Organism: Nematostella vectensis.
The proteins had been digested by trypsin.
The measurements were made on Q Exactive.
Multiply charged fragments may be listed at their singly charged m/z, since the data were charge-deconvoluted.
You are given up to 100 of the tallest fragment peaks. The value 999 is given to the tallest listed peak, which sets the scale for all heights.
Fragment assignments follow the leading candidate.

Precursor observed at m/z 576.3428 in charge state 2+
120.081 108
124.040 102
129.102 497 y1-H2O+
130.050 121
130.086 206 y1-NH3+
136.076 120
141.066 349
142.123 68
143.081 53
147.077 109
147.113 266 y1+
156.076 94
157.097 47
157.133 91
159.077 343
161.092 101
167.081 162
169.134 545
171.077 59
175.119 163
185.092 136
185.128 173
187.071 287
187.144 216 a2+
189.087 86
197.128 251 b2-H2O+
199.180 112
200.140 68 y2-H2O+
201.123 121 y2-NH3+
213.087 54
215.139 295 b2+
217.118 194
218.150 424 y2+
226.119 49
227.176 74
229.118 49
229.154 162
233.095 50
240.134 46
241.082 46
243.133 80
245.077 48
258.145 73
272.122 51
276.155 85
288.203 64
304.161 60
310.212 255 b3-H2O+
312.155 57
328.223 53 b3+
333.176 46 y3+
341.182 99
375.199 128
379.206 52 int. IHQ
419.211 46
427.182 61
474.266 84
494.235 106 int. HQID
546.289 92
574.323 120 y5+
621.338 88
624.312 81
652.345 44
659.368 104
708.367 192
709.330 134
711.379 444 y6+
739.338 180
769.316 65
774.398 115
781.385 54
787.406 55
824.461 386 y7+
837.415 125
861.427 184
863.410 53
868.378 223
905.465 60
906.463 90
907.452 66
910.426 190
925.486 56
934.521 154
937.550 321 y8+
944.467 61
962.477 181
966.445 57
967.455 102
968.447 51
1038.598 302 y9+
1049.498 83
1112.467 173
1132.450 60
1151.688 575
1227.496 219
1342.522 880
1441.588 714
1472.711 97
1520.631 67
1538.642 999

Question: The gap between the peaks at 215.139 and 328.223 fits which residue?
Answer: Gap of 113.084 observed, consistent with residue mass 113.084 for leucine or isoleucine (L/I).

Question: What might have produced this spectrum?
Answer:
- ITIIHQIDAK 99%

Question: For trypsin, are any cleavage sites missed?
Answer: No.